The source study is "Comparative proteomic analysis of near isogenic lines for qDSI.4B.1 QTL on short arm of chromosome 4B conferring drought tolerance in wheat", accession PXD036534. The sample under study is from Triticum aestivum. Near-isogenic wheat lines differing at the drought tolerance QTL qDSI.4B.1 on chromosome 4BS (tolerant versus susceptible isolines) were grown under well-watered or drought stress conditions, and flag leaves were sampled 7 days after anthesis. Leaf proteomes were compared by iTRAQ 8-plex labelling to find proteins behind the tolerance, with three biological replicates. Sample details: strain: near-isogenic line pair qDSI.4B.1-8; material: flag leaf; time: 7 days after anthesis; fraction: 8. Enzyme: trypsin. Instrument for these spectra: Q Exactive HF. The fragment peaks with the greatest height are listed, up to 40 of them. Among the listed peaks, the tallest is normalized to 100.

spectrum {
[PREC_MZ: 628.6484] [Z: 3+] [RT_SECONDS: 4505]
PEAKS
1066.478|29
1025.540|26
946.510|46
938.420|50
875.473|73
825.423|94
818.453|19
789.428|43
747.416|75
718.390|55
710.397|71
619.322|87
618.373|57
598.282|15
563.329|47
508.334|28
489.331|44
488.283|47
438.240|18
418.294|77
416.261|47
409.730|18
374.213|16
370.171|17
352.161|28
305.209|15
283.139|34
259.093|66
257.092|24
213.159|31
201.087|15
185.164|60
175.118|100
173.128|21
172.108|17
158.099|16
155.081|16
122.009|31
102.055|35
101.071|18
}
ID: [+304.2054]-LAEEAGAC[+45.9877]AVMALER
Conf.: 75%
Close rivals: [+304.2054]-IAEEAGAC[+45.9877]AVMALER [20%]
Ion assignments (best match):
102.055  immonium E
175.118  y1
201.087  internal AE
259.093  internal EE
305.209  intact tag
418.294  b1
488.283  y4
489.331  b2
618.373  b3
619.322  y5
718.390  y6
747.416  b4
789.428  y7
818.453  b5
875.473  b6
938.420  y8
946.510  b7
1066.478  y10